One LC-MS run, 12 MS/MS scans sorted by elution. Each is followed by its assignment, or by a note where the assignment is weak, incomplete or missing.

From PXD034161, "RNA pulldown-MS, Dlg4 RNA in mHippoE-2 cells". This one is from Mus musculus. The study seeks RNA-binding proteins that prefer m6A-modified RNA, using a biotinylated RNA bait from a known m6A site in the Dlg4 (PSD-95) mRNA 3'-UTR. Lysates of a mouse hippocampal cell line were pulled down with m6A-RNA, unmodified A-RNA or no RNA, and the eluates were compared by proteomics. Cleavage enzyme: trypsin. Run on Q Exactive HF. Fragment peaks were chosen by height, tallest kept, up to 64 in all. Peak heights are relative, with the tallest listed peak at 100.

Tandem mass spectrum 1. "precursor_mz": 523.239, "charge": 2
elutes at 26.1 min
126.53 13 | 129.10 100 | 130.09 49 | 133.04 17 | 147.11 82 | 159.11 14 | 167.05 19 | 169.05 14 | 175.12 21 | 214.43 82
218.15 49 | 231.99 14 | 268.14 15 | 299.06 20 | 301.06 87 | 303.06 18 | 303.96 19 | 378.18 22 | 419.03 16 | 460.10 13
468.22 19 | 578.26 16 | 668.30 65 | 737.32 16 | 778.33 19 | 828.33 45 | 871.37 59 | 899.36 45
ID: (-17.03)-QRAEAEC(+57.02)AK [firm, 99%]
Peak annotations: 147.11 = y(1); 218.15 = y(2); 378.18 = y(3); 578.26 = y(5); 778.33 = y(7); 268.14 = b(2); 468.22 = b(4); 668.30 = b(6); 828.33 = b(7); 899.36 = b(8); 129.10 = y(1)-H2O; 130.09 = y(1)-NH3; 871.37 = a(8); 133.04 = imm. C(cam)

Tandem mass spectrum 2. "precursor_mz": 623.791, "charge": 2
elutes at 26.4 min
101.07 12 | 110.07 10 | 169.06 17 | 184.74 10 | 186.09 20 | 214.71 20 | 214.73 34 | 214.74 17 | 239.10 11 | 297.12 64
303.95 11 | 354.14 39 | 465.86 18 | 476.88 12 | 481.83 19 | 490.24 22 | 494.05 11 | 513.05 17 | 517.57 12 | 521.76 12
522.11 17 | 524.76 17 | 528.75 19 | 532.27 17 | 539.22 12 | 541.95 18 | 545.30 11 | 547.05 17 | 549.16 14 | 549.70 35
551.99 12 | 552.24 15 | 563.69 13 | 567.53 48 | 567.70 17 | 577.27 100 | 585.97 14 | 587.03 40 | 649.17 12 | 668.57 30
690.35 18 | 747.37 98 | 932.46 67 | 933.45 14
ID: EGQGQGLSGNSGR [good, 90%]
Peak annotations: 490.24 = y(5); 577.27 = y(6); 690.35 = y(7); 747.37 = y(8); 932.46 = y(10); 521.76 = y(11)-H2O++; 169.06 = b(2)-H2O; 297.12 = b(3)-H2O; 354.14 = b(4)-H2O; 539.22 = b(6)-H2O; 186.09 = GQ internal; 101.07 = imm. Q

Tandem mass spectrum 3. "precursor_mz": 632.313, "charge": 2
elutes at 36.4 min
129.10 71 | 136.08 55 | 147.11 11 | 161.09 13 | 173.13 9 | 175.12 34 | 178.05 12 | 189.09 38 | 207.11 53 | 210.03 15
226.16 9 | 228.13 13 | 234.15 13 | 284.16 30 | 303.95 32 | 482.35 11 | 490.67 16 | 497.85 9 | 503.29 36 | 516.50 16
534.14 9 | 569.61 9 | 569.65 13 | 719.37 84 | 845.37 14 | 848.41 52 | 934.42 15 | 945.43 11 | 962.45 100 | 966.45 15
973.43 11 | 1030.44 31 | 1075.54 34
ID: TSLNESEATGVR [firm, 99%]
Peak annotations: 175.12 = y(1); 503.29 = y(5); 719.37 = y(7); 848.41 = y(8); 962.45 = y(9); 1075.54 = y(10); 189.09 = b(2); 945.43 = y(9)-NH3; 284.16 = b(3)-H2O; 161.09 = a(2); 228.13 = LN internal

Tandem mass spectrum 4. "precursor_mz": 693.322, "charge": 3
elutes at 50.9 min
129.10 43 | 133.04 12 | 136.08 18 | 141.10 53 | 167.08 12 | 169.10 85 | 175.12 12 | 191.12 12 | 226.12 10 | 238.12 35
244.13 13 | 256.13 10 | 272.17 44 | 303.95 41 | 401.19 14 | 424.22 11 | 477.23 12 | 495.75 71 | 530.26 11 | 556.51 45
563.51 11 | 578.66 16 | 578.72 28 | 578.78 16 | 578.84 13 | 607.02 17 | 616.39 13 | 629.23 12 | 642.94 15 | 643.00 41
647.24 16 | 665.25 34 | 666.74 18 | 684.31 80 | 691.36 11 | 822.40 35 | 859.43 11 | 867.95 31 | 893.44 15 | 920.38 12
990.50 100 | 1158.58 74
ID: STC(+57.02)SSAAPSAPAPAMTISENK [good, 90%]
Peak annotations: 477.23 = y(4); 691.36 = y(6); 822.40 = y(7); 893.44 = y(8); 990.50 = y(9); 495.75 = y(9)++; 1158.58 = y(11); 665.25 = b(7); 920.38 = b(10); 129.10 = y(1)-H2O; 244.13 = y(2)-NH3; 647.24 = b(7)-H2O; 238.12 = APS-H2O internal; 256.13 = APS internal; 401.19 = PAMT internal; 424.22 = PSAPA internal; 133.04 = imm. C(cam)

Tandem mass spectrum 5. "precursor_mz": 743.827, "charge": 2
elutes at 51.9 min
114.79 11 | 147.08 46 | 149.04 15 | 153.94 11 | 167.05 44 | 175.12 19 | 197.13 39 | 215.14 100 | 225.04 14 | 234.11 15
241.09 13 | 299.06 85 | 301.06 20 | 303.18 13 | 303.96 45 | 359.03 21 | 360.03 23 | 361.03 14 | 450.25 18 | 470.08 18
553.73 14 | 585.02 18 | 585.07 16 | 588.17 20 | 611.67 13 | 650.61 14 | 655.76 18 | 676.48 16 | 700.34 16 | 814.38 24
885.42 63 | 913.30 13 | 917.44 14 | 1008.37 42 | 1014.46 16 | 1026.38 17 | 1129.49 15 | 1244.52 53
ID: EIDDEANSYFQR [firm, 99%]
Peak annotations: 175.12 = y(1); 303.18 = y(2); 450.25 = y(3); 700.34 = y(5); 814.38 = y(6); 885.42 = y(7); 1014.46 = y(8); 1129.49 = y(9); 1244.52 = y(10); 215.14 = a(2)

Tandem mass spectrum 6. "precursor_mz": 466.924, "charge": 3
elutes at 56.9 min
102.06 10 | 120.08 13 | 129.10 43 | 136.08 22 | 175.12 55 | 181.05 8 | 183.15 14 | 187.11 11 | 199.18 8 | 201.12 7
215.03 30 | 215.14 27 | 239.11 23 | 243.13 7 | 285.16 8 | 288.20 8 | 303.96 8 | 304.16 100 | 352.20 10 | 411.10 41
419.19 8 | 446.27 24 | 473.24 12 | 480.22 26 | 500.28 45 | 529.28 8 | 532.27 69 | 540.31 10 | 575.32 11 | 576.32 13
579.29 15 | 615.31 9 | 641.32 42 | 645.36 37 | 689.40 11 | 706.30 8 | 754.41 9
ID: DVKPSNILLDER [firm, 99%]
Peak annotations: 175.12 = y(1); 304.16 = y(2); 419.19 = y(3); 532.27 = y(4); 645.36 = y(5); 641.32 = b(6); 754.41 = b(7); 187.11 = a(2); 102.06 = imm. E

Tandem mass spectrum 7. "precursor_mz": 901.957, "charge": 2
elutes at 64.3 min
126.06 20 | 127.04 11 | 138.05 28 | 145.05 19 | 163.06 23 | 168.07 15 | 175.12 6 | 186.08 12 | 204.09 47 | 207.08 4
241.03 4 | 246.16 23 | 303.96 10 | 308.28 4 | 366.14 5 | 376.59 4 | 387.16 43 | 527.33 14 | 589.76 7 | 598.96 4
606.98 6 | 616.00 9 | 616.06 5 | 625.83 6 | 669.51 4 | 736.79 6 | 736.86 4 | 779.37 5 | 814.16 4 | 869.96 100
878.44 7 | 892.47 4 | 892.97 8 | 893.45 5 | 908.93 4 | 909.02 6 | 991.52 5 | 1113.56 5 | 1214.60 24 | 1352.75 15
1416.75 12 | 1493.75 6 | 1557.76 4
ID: RDDPSGQM(+15.99)LLLLSDAR [tentative, 60%]
Peak annotations: 175.12 = y(1); 246.16 = y(2); 1416.75 = y(13); 387.16 = b(3); 1557.76 = b(14); 1352.75 = y(13)-CH4SO; 869.96 = parent-CH4SO++; 893.45 = parent-NH3++

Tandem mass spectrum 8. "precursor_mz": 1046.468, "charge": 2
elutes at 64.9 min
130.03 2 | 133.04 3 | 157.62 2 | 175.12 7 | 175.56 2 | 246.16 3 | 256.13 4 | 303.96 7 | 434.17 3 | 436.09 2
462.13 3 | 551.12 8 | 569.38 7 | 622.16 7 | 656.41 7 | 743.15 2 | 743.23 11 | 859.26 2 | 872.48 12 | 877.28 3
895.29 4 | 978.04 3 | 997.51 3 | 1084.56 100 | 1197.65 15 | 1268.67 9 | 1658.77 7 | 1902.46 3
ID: SSVC(+57.02)DC(+57.02)DALPDSESPLLAR [firm, 99%]
Peak annotations: 175.12 = y(1); 246.16 = y(2); 569.38 = y(5); 656.41 = y(6); 872.48 = y(8); 1084.56 = y(10); 1197.65 = y(11); 1268.67 = y(12); 1658.77 = y(15); 434.17 = b(4); 895.29 = b(8); 256.13 = b(3)-H2O; 877.28 = b(8)-H2O; 436.09 = C(+57.02)DC(+57.02) internal; 462.13 = DC(+57.02)DA internal; 551.12 = C(+57.02)DC(+57.02)D internal; 133.04 = imm. C(cam)

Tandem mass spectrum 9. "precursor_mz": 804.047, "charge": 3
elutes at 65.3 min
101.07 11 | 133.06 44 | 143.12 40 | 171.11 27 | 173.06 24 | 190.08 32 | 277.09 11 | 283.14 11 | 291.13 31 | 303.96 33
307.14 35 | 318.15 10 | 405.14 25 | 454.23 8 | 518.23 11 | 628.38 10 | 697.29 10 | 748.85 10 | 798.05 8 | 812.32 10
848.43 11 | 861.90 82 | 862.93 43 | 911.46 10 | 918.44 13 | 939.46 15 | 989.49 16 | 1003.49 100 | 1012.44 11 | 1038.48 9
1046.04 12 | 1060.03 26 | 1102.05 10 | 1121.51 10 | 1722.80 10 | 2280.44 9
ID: AVM(+15.99)EQIPEINKESLDQFDC(+57.02)K [good, 90%]
Peak annotations: 307.14 = y(2); 697.29 = y(5); 812.32 = y(6); 1012.44 = y(8); 748.85 = y(12)++; 1722.80 = y(14); 861.90 = y(14)++; 918.44 = y(15)++; 171.11 = b(2); 318.15 = b(3); 405.14 = y(3)-NH3; 1038.48 = y(17)-NH3++; 143.12 = a(2); 454.23 = PEIN internal; 518.23 = M(+15.99)EQI internal; 101.07 = imm. Q

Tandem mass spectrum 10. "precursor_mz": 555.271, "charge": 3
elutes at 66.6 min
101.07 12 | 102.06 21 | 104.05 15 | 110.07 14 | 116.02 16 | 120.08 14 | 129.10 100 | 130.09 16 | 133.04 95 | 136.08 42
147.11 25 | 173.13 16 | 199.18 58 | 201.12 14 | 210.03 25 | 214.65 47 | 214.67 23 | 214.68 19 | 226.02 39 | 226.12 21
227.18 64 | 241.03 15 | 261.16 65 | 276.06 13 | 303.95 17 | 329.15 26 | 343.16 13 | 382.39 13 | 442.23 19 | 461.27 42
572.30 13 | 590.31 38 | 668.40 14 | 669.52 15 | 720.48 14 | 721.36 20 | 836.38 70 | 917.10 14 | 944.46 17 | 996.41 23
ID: ILVDNLC(+57.02)DMETVNK [firm, 99%]
Peak annotations: 147.11 = y(1); 261.16 = y(2); 461.27 = y(4); 590.31 = y(5); 721.36 = y(6); 836.38 = y(7); 996.41 = y(8); 227.18 = b(2); 668.40 = b(6); 129.10 = y(1)-H2O; 130.09 = y(1)-NH3; 572.30 = y(5)-H2O; 199.18 = a(2); 329.15 = VDN internal; 343.16 = DNL internal; 442.23 = LVDN internal; 102.06 = imm. E; 104.05 = imm. M; 133.04 = imm. C(cam)

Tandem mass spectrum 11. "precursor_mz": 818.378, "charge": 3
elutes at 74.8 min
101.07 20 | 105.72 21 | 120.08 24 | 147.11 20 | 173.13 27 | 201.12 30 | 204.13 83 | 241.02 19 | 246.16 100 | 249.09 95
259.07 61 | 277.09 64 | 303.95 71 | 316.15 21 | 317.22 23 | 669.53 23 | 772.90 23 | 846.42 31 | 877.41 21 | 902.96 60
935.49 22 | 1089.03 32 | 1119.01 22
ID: M(+15.99)EDQELM(+15.99)SPEHTLETVSFLGK [good, 90%]
Peak annotations: 147.11 = y(1); 204.13 = y(2); 317.22 = y(3); 772.90 = y(14)++; 846.42 = y(15)++; 902.96 = y(16)++; 1089.03 = y(19)++; 277.09 = b(2); 259.07 = b(2)-H2O; 249.09 = a(2); 173.13 = TV-CO internal; 201.12 = TV internal; 101.07 = imm. Q; 120.08 = imm. F

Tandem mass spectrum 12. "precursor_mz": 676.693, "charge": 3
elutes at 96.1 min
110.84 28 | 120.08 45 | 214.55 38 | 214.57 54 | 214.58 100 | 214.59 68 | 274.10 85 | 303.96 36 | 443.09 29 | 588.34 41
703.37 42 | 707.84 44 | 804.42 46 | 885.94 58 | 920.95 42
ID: SADLLGLDPTQLTDALTQR [tentative, 60%]
Peak annotations: 588.34 = y(5); 703.37 = y(6); 804.42 = y(7); 274.10 = b(3)